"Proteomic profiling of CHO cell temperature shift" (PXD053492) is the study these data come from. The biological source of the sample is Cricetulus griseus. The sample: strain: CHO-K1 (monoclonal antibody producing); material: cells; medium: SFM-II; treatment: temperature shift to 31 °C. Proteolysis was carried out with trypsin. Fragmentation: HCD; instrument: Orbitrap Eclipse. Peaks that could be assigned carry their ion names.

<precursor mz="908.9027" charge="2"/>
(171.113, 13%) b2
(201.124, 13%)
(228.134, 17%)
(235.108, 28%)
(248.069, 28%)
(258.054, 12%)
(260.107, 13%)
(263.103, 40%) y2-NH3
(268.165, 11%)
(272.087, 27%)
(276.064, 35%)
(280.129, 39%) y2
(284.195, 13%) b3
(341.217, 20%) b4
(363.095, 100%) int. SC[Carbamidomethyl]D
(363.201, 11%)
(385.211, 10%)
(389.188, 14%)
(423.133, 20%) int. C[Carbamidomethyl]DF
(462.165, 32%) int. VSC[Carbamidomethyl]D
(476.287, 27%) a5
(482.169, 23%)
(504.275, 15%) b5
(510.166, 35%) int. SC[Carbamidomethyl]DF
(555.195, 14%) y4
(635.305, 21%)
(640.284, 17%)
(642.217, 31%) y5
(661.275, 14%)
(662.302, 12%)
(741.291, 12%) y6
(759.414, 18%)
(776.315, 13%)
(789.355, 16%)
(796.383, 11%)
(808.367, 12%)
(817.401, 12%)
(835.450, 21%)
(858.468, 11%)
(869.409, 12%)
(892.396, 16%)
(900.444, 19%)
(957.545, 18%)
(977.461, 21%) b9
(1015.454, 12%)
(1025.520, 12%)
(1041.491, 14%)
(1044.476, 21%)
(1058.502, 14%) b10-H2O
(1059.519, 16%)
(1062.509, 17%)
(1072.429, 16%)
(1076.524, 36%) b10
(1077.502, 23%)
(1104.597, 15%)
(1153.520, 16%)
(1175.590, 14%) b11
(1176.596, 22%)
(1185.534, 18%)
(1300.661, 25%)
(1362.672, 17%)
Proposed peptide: GILGYTEDQVVSC[Carbamidomethyl]DFN
Reliability: 0.99
Next best: none in contention
Theoretical neutral mass: 1815.7985 Da | Cleavages seen: 9 of 15 | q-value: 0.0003 | Observed mass: 1815.791 Da | Order not shown by the fragments: G1-I2, T6-Q9, C13-D14, F15-N16